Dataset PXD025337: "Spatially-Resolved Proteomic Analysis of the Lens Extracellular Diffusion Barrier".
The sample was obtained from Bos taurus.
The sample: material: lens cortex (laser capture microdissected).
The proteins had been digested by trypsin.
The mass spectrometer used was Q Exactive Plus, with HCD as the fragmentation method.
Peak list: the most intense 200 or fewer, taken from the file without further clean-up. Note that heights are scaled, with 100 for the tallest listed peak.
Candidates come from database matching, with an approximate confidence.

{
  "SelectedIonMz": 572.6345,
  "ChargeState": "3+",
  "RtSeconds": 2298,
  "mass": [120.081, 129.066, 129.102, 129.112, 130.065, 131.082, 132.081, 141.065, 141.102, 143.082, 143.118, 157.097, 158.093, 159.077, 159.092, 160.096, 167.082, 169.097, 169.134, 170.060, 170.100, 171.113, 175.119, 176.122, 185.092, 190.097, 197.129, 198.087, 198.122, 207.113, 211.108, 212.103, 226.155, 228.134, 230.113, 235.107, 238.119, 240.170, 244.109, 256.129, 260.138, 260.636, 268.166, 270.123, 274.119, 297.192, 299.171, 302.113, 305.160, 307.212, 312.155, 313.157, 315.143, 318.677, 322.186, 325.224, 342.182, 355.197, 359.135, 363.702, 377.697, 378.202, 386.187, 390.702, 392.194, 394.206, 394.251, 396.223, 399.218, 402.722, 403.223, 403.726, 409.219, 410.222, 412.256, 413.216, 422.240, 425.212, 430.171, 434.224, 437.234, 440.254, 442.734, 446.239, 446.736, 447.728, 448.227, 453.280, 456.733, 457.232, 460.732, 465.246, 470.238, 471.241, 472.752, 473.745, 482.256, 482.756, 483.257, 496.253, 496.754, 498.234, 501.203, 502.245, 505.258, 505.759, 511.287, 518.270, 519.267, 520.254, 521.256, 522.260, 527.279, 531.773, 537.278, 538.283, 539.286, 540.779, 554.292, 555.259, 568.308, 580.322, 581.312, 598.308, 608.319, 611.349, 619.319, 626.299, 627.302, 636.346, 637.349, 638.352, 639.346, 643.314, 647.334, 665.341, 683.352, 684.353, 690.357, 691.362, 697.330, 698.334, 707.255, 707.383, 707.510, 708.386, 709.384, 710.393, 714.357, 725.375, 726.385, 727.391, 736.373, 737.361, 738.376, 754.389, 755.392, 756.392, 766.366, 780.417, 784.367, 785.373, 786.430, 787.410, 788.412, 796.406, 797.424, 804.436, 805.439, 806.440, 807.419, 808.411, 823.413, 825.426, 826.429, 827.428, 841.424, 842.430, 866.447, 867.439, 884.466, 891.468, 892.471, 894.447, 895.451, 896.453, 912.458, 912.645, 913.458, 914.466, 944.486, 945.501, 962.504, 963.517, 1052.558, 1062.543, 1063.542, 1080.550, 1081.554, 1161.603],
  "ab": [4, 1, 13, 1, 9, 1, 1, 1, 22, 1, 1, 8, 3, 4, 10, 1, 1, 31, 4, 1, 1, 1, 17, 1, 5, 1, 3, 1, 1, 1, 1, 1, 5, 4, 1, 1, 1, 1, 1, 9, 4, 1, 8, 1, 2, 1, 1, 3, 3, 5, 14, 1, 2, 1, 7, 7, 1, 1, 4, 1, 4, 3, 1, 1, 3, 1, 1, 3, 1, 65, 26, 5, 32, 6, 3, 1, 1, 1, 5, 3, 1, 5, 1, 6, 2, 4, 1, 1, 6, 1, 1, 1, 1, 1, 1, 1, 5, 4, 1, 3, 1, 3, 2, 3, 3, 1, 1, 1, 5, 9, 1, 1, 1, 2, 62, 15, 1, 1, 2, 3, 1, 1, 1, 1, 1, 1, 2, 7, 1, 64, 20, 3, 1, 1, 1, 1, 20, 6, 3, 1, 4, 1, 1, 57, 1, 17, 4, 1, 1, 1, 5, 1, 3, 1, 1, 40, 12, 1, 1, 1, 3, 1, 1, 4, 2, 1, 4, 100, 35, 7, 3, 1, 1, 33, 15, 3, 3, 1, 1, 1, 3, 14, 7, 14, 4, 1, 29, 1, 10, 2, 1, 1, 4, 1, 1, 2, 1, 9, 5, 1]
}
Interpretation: KPVDWGAASPAVQSFR
Confidence: near certain
Lower-ranked matches: -
Modified residues: none
Monoisotopic mass: 1714.8791 Da
Precursor mass error: +1.5 ppm
Matched intensity: 90%
Protein match: Gamma-crystallin S (CRYGS, P06504)
Taxon: Bos taurus
Order taken from the database: K1-P2, W5-G6
Identified fragments:
120.081 → imm F
129.066 → int GA
129.112 → imm R
131.082 → int AS-CO
141.065 → int AS-H2O
141.102 → int PA-CO
143.082 → int AA
143.118 → int AV-CO
157.097 → int SP-CO
158.093 → y1-NH3
159.077 → int AS
159.092 → imm W
160.096 → imm W iso1
167.082 → int SP-H2O
169.097 → int PA
169.134 → int PV-CO
170.100 → int PA iso1
171.113 → int AV
175.119 → y1
176.122 → y1 iso1
185.092 → int SP
197.129 → int PV
207.113 → int SF-CO
212.103 → int AAS-H2O
226.155 → b2
228.134 → int VQ
230.113 → int AAS
235.107 → int SF
238.119 → int ASP-H2O
244.109 → int WG
256.129 → int ASP
260.138 → y4-H2O++
268.166 → int PAV
274.119 → int DW-CO
299.171 → int AVQ
302.113 → int DW
305.160 → y2-NH3
307.212 → b3-H2O
312.155 → int PVD
313.157 → int PVD iso1
315.143 → int WGA
318.677 → y5++
322.186 → y2
325.224 → b3
342.182 → b6++
355.197 → int SPAV
359.135 → int DWG
377.697 → b7++
378.202 → b7++ iso1
392.194 → y3-NH3
394.206 → y7-NH3++
396.223 → int PAVQ
402.722 → y7++
403.223 → y7++ iso1
403.726 → y7++ iso2
409.219 → y3
410.222 → y3 iso1
412.256 → a4
413.216 → b8++
422.240 → b4-H2O
430.171 → int DWGA
437.234 → y8-H2O++
440.254 → b4
446.239 → y8++
446.736 → y8++ iso1
447.728 → b9-H2O++
448.227 → b9-H2O++ iso1
456.733 → b9++
457.232 → b9++ iso1
472.752 → y9-H2O++
483.257 → int PAVQS
496.253 → b10-H2O++
496.754 → b10-H2O++ iso1
498.234 → int PVDW
505.258 → b10++
505.759 → b10++ iso1
519.267 → y4-H2O
520.254 → y4-NH3
521.256 → y4-NH3 iso1
522.260 → y4-NH3 iso2
531.773 → b11-H2O++
537.278 → y4
538.283 → y4 iso1
539.286 → y4 iso2
540.779 → b11++
555.259 → int PVDWG
581.312 → b12-H2O++
608.319 → b5-H2O
619.319 → y5-NH3
636.346 → y5
637.349 → y5 iso1
638.352 → y5 iso2
665.341 → b6-H2O
683.352 → b6
684.353 → b6 iso1
690.357 → y6-NH3
691.362 → y6-NH3 iso1
707.383 → y6
708.386 → y6 iso1
709.384 → y6 iso2
710.393 → y6 iso3
736.373 → b7-H2O
737.361 → b7-NH3
754.389 → b7
755.392 → b7 iso1
756.392 → b7 iso2
786.430 → y7-H2O
787.410 → y7-NH3
788.412 → y7-NH3 iso1
804.436 → y7
805.439 → y7 iso1
806.440 → y7 iso2
807.419 → b8-H2O
825.426 → b8
826.429 → b8 iso1
827.428 → b8 iso2
884.466 → a9
891.468 → y8
892.471 → y8 iso1
894.447 → b9-H2O
895.451 → b9-H2O iso1
896.453 → b9-H2O iso2
912.458 → b9
913.458 → b9 iso1
914.466 → b9 iso2
944.486 → y9-H2O
962.504 → y9
1052.558 → a11
1062.543 → b11-H2O
1063.542 → b11-H2O iso1
1080.550 → b11
1081.554 → b11 iso1
1161.603 → b12-H2O